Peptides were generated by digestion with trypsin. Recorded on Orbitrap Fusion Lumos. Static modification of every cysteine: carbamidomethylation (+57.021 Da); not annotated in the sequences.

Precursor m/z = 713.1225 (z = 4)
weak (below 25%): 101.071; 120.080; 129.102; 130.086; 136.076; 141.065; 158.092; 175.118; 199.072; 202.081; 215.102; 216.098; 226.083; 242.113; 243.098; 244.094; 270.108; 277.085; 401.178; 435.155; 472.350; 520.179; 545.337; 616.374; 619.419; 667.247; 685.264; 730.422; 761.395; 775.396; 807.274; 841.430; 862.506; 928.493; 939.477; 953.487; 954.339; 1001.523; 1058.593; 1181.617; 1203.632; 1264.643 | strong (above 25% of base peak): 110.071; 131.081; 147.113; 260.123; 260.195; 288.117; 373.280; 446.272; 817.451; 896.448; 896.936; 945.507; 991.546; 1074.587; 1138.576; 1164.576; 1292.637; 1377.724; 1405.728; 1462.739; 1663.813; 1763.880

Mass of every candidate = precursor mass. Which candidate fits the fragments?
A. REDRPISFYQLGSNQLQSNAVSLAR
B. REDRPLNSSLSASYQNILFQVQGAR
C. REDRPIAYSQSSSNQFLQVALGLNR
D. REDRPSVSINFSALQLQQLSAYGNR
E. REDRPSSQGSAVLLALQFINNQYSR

Answer: A, REDRPISFYQLGSNQLQSNAVSLAR.

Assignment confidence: confident, 99%
Fragment matches:
101.071	imm(Q)
120.080	imm(F)
136.076	imm(Y)
158.092	y1-NH3
175.118	y1
202.081	int SN
216.098	int QS
401.178	b3
446.272	y4
545.337	y5
616.374	y6
730.422	y7
775.396	b13 2+
817.451	y8
896.448	b15 2+
928.493	y9-NH3
945.507	y9
1001.523	b8
1058.593	y10
1138.576	y21-NH3 2+
1164.576	b9
1264.643	a10
1292.637	b10
1377.724	a11
1405.728	b11
1462.739	b12
1663.813	b14